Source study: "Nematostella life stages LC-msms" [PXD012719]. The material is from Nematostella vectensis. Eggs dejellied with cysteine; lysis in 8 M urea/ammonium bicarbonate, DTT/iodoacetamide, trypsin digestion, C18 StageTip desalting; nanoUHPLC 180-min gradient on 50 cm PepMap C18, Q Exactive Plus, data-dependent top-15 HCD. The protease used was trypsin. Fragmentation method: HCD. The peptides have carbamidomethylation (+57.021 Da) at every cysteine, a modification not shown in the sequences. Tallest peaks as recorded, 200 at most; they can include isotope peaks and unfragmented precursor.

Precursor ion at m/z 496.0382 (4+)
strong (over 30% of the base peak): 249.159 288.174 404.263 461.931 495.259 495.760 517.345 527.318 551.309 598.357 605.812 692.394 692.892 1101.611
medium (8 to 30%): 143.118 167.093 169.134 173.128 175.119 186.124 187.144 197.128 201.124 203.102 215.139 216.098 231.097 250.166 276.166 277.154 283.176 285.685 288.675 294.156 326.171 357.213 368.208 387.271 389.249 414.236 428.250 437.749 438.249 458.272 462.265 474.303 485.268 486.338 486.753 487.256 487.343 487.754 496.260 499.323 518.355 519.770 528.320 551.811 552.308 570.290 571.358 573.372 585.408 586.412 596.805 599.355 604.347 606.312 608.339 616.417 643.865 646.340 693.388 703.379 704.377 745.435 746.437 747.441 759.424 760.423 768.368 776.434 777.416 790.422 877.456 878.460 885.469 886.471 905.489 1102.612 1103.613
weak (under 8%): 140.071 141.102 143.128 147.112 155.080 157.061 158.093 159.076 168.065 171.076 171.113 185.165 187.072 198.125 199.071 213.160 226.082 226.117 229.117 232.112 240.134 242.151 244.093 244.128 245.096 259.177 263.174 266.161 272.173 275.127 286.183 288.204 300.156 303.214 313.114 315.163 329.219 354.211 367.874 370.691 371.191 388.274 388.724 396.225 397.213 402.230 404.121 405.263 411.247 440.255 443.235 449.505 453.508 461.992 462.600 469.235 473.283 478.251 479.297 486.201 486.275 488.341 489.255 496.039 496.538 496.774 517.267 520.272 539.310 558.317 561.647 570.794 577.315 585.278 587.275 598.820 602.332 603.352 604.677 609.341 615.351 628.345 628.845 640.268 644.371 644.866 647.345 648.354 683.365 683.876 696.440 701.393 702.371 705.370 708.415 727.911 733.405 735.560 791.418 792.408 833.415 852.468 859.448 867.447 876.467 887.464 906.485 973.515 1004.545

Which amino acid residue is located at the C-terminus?
K = lysine.

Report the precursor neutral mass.
1980.124 Da. Working: subtract the proton mass 1.00728 from the m/z, then multiply by 4.

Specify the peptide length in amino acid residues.
A total of 18 residues.

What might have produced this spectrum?
GLKDIAPGKPVECVITRK
Estimated confidence: confident, 99%
Could also be: -

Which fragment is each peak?
517.35 (y4) | 692.39 (y12++) | 551.31 (y9++) | 527.32 (b5) | 404.26 (y3) | 598.36 (b6) | 692.89 (y12++ isotope) | 461.93 (y12+++) | 1101.61 (y9) | 283.18 (PGK internal) | 551.81 (y9++ isotope) | 776.43 (y6) | 759.42 (y6-NH3) | 143.12 (a2) | 616.42 (y5) | 1102.61 (y9 isotope) | 905.49 (y7) | 414.24 (b4) | 462.27 (y12+++ isotope) | 693.39 (y12++ 2nd isotope) | 608.34 (PGKPVE internal) | 428.25 (KDIA internal) | 528.32 (b5 isotope) | 599.36 (b6 isotope) | 760.42 (y6-NH3 isotope) | 604.35 (y16+++) | 552.31 (y9++ 2nd isotope) | 643.87 (y11++) | 326.17 (PVE internal) | 357.21 (LKD internal) | 368.21 (b8-NH3++) | 499.32 (a5) | 1103.61 (y9 2nd isotope) | 388.72 (y6++) | 906.49 (y7 isotope) | 405.26 (y3 isotope) | 603.35 (b12++) | 683.88 (y12-NH3++) | 453.51 (y16++++) | 496.04 (precursor++++) | 683.37 (b13++) | 367.87 (y9+++) | 396.23 (b4-H2O) | 479.30 (PGKPV internal) | 286.18 (y2-NH3) | 226.12 (APG internal) | 644.37 (y11++ isotope) | 615.35 (y10++) | 147.11 (y1) | 303.21 (y2) | 300.16 (DIA internal) | 604.68 (y16+++ isotope) | 727.91 (y13++) | 171.11 (b2) | 561.65 (y15+++) | 259.18 (y4++) | 141.10 (b3-H2O++) | 486.20 (PVEC internal) | 397.21 (b4-NH3) | 1004.55 (y8) | 462.60 (y12+++ 2nd isotope) | 609.34 (PGKPVE internal isotope)
Another precursor seems to contribute: ISGCVVLSR, charge 2, m/z 495.77; its peaks: 175.12 (y1) | 201.12 (b2) | 474.30 (y4) | 573.37 (y5) | 733.41 (y6) | 790.42 (y7) | 877.46 (y8)